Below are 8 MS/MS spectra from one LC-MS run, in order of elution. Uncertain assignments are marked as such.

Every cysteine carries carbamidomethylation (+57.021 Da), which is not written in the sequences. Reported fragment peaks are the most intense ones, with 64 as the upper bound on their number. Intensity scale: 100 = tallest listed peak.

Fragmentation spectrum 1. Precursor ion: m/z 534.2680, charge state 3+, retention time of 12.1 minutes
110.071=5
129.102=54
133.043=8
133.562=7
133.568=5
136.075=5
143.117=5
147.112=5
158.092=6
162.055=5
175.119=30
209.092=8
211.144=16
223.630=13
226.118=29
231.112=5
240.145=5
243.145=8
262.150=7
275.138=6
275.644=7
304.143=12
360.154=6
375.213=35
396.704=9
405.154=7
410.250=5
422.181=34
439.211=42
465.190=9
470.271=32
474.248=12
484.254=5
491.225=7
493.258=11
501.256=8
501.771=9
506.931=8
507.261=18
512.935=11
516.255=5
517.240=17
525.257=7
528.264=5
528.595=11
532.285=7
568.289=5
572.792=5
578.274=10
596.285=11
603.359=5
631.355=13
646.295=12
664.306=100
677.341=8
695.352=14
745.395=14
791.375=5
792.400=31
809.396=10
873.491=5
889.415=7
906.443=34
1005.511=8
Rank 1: RM[+31.9898]YIVNKEICSR, 85% / something unlisted, 15%
Modified residues: dioxidation on M2 | Calculated monoisotopic mass: 1599.7861 Da | Source protein: Microfibrillar-associated protein 5 (MFAP5, Q13361)
Fragment ions: [(175.119, "y1"), (262.150, "y2"), (422.181, "y3"), (664.306, "y5"), (792.400, "y6"), (396.704, "y6(2+)"), (906.443, "y7"), (1005.511, "y8"), (596.285, "b4"), (695.352, "b5"), (809.396, "b6"), (158.092, "y1-NH3"), (405.154, "y3-NH3"), (646.295, "y5-H2O"), (889.415, "y7-NH3"), (465.190, "b3-H2O"), (578.274, "b4-H2O"), (677.341, "b5-H2O"), (525.257, "b8-NH3(2+)"), (568.289, "a4"), (528.264, "prec-H2O(3+)"), (528.595, "prec-NH3(3+)"), (243.145, "int(NK)"), (133.043, "Imm-C(cam)"), (136.075, "Imm-Y")]

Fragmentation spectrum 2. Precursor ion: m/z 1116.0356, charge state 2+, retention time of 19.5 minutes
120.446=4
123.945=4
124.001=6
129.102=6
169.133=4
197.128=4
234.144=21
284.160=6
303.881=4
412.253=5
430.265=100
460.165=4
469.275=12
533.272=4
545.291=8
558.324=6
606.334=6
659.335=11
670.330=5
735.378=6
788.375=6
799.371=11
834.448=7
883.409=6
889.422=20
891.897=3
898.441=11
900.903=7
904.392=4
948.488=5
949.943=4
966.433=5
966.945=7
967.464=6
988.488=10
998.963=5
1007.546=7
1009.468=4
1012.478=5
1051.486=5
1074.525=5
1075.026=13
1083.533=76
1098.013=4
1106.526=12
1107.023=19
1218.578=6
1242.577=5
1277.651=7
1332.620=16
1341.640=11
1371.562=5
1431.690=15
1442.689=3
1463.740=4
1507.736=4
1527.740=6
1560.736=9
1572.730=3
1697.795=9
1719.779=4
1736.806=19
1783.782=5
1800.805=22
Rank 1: KAVSM[+15.9949]HEVNTEVTENDPVSK as its M+1 isotope, 99%
Modified residues: oxidation on M5 | Calculated monoisotopic mass: 2229.0583 Da | Source protein: Sodium/calcium exchanger 1 (SLC8A1, P32418)
Fragment ions: [(234.144, "y2"), (430.265, "y4"), (545.291, "y5"), (659.335, "y6"), (788.375, "y7"), (889.422, "y8"), (988.488, "y9"), (1218.578, "y11"), (1332.620, "y12"), (1431.690, "y13"), (1560.736, "y14"), (1697.795, "y15"), (966.433, "y17(2+)"), (1051.486, "y19(2+)"), (533.272, "b5"), (670.330, "b6"), (799.371, "b7"), (898.441, "b8"), (1012.478, "b9"), (1242.577, "b11"), (1341.640, "b12"), (1442.689, "b13"), (1800.805, "b16"), (900.903, "b16(2+)"), (998.963, "b18(2+)"), (129.102, "y1-H2O"), (412.253, "y4-H2O"), (469.275, "b5-CH4SO"), (606.334, "b6-CH4SO"), (735.378, "b7-CH4SO"), (834.448, "b8-CH4SO"), (948.488, "b9-CH4SO"), (1277.651, "b12-CH4SO"), (1507.736, "b14-CH4SO"), (1736.806, "b16-CH4SO"), (1783.782, "b16-NH3"), (891.897, "b16-H2O(2+)"), (1083.533, "prec-CH4SO(2+)"), (1106.526, "prec-H2O(2+)"), (1107.023, "prec-NH3(2+)"), (169.133, "int(PV-CO)"), (197.128, "int(PV)"), (284.160, "int(PVS)"), (460.165, "int(TEND)")]

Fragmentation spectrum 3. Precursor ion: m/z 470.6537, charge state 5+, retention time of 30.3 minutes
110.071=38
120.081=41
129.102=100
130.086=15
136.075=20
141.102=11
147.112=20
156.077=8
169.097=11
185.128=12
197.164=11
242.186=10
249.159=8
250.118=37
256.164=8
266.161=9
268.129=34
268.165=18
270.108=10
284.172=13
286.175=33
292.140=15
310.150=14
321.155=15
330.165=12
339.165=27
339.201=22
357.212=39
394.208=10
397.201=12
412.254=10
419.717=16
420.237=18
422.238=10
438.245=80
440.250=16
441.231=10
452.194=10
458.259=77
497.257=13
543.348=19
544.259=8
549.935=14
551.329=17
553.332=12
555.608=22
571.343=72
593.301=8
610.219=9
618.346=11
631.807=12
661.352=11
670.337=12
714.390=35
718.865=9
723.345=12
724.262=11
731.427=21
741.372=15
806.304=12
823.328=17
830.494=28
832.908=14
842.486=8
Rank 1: KLTDIINNDHENVKYLPGHK as its M+1 isotope, 99%
Modified residues: none | Calculated monoisotopic mass: 2347.2284 Da | Source protein: Glycerol-3-phosphate dehydrogenase 1-like protein (GPD1L, Q8N335)
Fragment ions: [(147.112, "y1"), (284.172, "y2"), (438.245, "y4"), (551.329, "y5"), (714.390, "y6"), (842.486, "y7"), (661.352, "y11(2+)"), (718.865, "y12(2+)"), (832.908, "y14(2+)"), (555.608, "y14(3+)"), (593.301, "y15(3+)"), (242.186, "b2"), (458.259, "b4"), (571.343, "b5"), (286.175, "b5(2+)"), (129.102, "y1-H2O"), (130.086, "y1-NH3"), (266.161, "y2-H2O"), (420.237, "y4-H2O"), (440.250, "b4-H2O"), (553.332, "b5-H2O"), (543.348, "a5"), (268.165, "int(LPG)"), (292.140, "int(PGH)"), (330.165, "int(LTD)"), (110.071, "Imm-H"), (136.075, "Imm-Y")]

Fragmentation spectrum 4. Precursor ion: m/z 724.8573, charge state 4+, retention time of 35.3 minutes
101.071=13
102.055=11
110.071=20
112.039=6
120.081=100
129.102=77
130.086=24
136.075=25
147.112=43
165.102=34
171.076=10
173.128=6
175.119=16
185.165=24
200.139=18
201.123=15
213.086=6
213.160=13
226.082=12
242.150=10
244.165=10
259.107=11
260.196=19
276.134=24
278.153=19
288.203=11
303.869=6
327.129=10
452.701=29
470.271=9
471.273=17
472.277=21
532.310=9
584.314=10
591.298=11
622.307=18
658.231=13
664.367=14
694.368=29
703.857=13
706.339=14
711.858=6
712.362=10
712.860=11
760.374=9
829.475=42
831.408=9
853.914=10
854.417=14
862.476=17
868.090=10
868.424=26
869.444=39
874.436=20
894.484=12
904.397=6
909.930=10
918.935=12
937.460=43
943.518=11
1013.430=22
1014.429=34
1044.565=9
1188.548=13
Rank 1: FQQTGKELQEGNETDEAKTIQIEMK as its M+1 isotope, 90%
Modified residues: none | Calculated monoisotopic mass: 2894.3968 Da | Source protein: Sodium channel protein type 7 subunit alpha (SCN7A, Q01118)
Fragment ions: [(147.112, "y1"), (278.153, "y2"), (703.857, "y12(2+)"), (853.914, "y15(2+)"), (831.408, "y22(3+)"), (276.134, "b2"), (129.102, "y1-H2O"), (130.086, "y1-NH3"), (1044.565, "y9-NH3"), (909.930, "y16-NH3(2+)"), (259.107, "b2-NH3"), (101.071, "Imm-Q"), (102.055, "Imm-E"), (120.081, "Imm-F"), (854.417, "y15(2+) isotope")]

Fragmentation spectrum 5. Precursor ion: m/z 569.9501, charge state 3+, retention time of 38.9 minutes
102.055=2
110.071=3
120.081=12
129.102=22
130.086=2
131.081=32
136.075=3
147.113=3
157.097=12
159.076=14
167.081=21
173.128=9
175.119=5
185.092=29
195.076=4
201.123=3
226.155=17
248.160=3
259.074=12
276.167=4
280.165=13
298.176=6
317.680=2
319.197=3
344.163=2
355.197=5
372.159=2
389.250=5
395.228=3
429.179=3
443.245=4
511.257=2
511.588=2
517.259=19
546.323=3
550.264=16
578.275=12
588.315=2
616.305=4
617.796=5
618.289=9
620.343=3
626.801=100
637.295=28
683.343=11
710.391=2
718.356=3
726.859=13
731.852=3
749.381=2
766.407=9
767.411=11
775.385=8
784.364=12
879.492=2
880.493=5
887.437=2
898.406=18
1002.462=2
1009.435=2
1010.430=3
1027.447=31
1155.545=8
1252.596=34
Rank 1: SAPSIPKEN[+0.9840]FSCLTR, 45% / something unlisted, 55%
Fragment ions: [(175.119, "y1"), (276.167, "y2"), (389.250, "y3"), (898.406, "y7"), (1027.447, "y8"), (1155.545, "y9"), (578.275, "y9(2+)"), (1252.596, "y10"), (626.801, "y10(2+)"), (683.343, "y11(2+)"), (726.859, "y12(2+)"), (775.385, "y13(2+)"), (517.259, "y13(3+)"), (159.076, "b2"), (1009.435, "y8-H2O"), (1010.430, "y8-NH3"), (617.796, "y10-H2O(2+)"), (618.289, "y10-NH3(2+)"), (131.081, "a2"), (157.097, "int(PS-CO)"), (167.081, "int(PS-H2O)"), (173.128, "int(SI-CO)"), (185.092, "int(PS)"), (201.123, "int(SI)"), (226.155, "int(PK)"), (280.165, "int(PSI-H2O)"), (298.176, "int(PSI)"), (355.197, "int(PKE)"), (395.228, "int(PSIP)"), (102.055, "Imm-E"), (120.081, "Imm-F")]

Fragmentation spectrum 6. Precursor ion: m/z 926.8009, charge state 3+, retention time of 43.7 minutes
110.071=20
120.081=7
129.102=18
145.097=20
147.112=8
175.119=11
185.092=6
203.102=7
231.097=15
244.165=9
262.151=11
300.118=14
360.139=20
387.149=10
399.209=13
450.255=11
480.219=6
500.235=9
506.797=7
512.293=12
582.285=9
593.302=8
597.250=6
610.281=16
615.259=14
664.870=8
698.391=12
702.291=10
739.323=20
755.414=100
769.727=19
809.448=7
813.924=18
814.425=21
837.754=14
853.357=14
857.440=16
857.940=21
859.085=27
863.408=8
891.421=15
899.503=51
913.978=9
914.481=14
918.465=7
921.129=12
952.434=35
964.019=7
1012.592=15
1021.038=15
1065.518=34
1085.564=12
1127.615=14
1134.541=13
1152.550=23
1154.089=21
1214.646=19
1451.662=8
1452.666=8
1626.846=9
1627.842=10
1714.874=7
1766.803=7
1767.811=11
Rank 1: no reliable match

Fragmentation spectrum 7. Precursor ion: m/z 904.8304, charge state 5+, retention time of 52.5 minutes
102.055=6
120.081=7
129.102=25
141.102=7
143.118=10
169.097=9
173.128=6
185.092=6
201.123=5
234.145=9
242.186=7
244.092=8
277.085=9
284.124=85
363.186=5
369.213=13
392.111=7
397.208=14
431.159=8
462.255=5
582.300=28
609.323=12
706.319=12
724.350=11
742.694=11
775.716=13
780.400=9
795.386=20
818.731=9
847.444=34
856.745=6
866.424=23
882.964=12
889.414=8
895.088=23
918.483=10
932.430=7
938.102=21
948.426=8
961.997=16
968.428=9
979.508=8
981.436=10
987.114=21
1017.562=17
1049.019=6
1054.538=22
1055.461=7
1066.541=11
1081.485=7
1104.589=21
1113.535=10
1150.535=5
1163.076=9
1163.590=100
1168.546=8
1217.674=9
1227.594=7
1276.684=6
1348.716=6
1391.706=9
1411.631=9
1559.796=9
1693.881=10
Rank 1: LKECCEKPLLEKSHCIAEVENDEM[+15.9949]PADLPSLAADFVESK as its M+2 isotope, 98%
Modified residues: oxidation on M24 | Calculated monoisotopic mass: 4517.1110 Da | Source protein: Albumin (ALB, P02768)
Fragment ions: [(234.145, "y2"), (363.186, "y3"), (462.255, "y4"), (609.323, "y5"), (724.350, "y6"), (795.386, "y7"), (866.424, "y8"), (979.508, "y9"), (1066.541, "y10"), (1163.590, "y11"), (582.300, "y11(2+)"), (1276.684, "y12"), (1391.706, "y13"), (1559.796, "y15"), (780.400, "y15(2+)"), (242.186, "b2"), (948.426, "b7"), (1049.019, "b17(2+)"), (1113.535, "b18(2+)"), (742.694, "b18(3+)"), (1163.076, "b19(2+)"), (775.716, "b19(3+)"), (1227.594, "b20(2+)"), (818.731, "b20(3+)"), (856.745, "b21(3+)"), (895.088, "b22(3+)"), (938.102, "b23(3+)"), (987.114, "b24(3+)"), (1081.485, "b27(3+)"), (129.102, "y1-H2O"), (141.102, "int(PA-CO)"), (169.097, "int(PA)"), (173.128, "int(SL-CO)"), (185.092, "int(PS)"), (201.123, "int(SL)"), (244.092, "int(EN)"), (277.085, "int(EM[+15.9949])"), (284.124, "int(PAD)"), (369.213, "int(PSLA)"), (392.111, "int(DEM[+15.9949])"), (397.208, "int(PADL)"), (431.159, "int(M[+15.9949]PAD)"), (102.055, "Imm-E"), (120.081, "Imm-F")]

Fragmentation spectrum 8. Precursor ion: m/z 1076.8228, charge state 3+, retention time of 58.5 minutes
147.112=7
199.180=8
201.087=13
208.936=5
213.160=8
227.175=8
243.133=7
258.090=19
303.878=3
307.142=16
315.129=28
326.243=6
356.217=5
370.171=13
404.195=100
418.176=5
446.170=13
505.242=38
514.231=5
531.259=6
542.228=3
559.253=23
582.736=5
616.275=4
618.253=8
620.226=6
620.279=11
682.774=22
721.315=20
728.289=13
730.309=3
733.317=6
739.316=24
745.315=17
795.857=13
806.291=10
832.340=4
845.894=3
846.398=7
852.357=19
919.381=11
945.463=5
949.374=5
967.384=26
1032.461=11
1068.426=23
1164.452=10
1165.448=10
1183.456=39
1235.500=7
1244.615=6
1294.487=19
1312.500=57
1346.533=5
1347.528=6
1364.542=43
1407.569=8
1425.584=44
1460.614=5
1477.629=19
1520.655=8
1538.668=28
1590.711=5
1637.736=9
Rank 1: AENMLGESTCAAELLVLLEDTDMTDTPCK as its M+1 isotope, 99%
Modified residues: only the fixed ones | Calculated monoisotopic mass: 3226.4390 Da | Source protein: Titin (TTN, Q8WZ42)
Fragment ions: [(147.112, "y1"), (307.142, "y2"), (404.195, "y3"), (505.242, "y4"), (721.315, "y6"), (852.357, "y7"), (967.384, "y8"), (1068.426, "y9"), (1183.456, "y10"), (1312.500, "y11"), (1425.584, "y12"), (1538.668, "y13"), (1637.736, "y14"), (201.087, "b2"), (315.129, "b3"), (446.170, "b4"), (559.253, "b5"), (616.275, "b6"), (745.315, "b7"), (1164.452, "b11"), (1235.500, "b12"), (1364.542, "b13"), (1477.629, "b14"), (1590.711, "b15"), (949.374, "y8-H2O"), (1165.448, "y10-H2O"), (1294.487, "y11-H2O"), (1407.569, "y12-H2O"), (1520.655, "y13-H2O"), (542.228, "b5-NH3"), (728.289, "b7-NH3"), (1346.533, "b13-H2O"), (1347.528, "b13-NH3"), (418.176, "a4"), (531.259, "a5"), (199.180, "int(LL-CO)"), (213.160, "int(LV)"), (227.175, "int(LL)"), (243.133, "int(EL)"), (258.090, "int(PC)"), (326.243, "int(LLV)"), (356.217, "int(ELL)")]

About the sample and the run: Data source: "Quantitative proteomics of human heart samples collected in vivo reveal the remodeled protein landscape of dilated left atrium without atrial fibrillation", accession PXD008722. The specimen is from Homo sapiens. Sample conditions: material: right atrium biopsy; clinical group: mitral valve regurgitation; fraction: 11. The enzyme used for digestion was trypsin. Recorded with HCD fragmentation (instrument: Q Exactive).